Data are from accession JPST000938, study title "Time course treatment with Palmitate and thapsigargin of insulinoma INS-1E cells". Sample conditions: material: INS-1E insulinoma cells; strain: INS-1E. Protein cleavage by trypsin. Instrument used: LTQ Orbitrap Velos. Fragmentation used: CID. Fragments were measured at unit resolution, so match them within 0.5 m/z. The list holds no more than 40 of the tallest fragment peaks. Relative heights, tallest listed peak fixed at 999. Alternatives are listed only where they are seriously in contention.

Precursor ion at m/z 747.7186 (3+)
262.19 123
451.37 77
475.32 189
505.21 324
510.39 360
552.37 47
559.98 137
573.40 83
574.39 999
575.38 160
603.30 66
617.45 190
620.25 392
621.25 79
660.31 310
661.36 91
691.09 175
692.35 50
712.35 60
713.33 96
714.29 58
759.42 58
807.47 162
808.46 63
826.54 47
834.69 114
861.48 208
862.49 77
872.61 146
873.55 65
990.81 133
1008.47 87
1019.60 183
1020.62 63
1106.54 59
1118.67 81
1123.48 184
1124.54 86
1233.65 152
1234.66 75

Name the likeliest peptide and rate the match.
(itraq8)-GLVPSNFVDFIQDNESR (prob. 99%)

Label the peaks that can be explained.
mz,ion
262.19,y2
475.32,b2
505.21,y4
510.39,b7^2
559.98,b8^2
574.39,b3
575.38,b3 13C
617.45,b9^2
620.25,y5
621.25,y5 13C
691.09,b10^2
834.69,y14^2
861.48,y7
862.49,y7 13C
872.61,b6
873.55,b6 13C
990.81,b15^2
1008.47,y8
1019.60,b7
1020.62,b7 13C
1106.54,y9-NH3
1118.67,b8
1123.48,y9
1124.54,y9 13C
1233.65,b9
1234.66,b9 13C